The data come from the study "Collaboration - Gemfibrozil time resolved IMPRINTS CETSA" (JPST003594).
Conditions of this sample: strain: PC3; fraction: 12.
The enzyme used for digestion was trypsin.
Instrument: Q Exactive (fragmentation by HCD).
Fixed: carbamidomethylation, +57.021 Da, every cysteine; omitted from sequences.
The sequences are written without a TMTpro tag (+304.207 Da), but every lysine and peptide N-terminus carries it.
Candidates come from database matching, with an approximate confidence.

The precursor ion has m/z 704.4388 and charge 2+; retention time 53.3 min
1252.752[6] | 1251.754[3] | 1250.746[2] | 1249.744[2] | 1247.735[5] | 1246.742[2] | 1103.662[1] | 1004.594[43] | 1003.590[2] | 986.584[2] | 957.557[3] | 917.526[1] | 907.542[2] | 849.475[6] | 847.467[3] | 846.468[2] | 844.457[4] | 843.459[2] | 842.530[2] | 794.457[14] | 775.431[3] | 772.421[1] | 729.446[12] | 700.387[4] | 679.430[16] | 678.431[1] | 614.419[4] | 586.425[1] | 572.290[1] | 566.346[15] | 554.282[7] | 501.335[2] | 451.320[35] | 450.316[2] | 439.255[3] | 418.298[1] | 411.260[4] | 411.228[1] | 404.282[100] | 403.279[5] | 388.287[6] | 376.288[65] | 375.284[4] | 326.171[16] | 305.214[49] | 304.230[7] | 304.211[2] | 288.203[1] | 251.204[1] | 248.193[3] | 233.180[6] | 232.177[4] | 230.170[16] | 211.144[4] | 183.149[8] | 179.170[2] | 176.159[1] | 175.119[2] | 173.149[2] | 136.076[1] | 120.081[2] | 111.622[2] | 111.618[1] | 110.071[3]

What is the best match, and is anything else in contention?
VPIDIDK (prob. 99%)

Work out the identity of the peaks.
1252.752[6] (unknown) | 1251.754[3] (unknown) | 1250.746[2] (unknown) | 1249.744[2] (unknown) | 1247.735[5] (unknown) | 1246.742[2] (unknown) | 1103.662[1] (unknown) | 1004.594[43] (y6) | 1003.590[2] (unknown) | 986.584[2] (y6-H2O) | 957.557[3] (b6) | 917.526[1] (unknown) | 907.542[2] (y5) | 849.475[6] (unknown) | 847.467[3] (unknown) | 846.468[2] (unknown) | 844.457[4] (unknown) | 843.459[2] (unknown) | 842.530[2] (b5) | 794.457[14] (y4) | 775.431[3] (unknown) | 772.421[1] (unknown) | 729.446[12] (b4) | 700.387[4] (unknown) | 679.430[16] (y3) | 678.431[1] (unknown) | 614.419[4] (b3) | 586.425[1] (a3) | 572.290[1] (unknown) | 566.346[15] (y2) | 554.282[7] (internal PIDID) | 501.335[2] (b2) | 451.320[35] (y1) | 450.316[2] (unknown) | 439.255[3] (internal PIDI) | 418.298[1] (unknown) | 411.260[4] (unknown) | 411.228[1] (unknown) | 404.282[100] (b1) | 403.279[5] (unknown) | 388.287[6] (unknown) | 376.288[65] (a1) | 375.284[4] (unknown) | 326.171[16] (internal PID) | 305.214[49] (cleaved tag) | 304.230[7] (unknown) | 304.211[2] (unknown) | 288.203[1] (unknown) | 251.204[1] (unknown) | 248.193[3] (unknown) | 233.180[6] (unknown) | 232.177[4] (unknown) | 230.170[16] (unknown) | 211.144[4] (internal PI) | 183.149[8] (internal PI-CO) | 179.170[2] (unknown) | 176.159[1] (unknown) | 175.119[2] (unknown) | 173.149[2] (unknown) | 136.076[1] (unknown) | 120.081[2] (unknown) | 111.622[2] (unknown) | 111.618[1] (unknown) | 110.071[3] (unknown)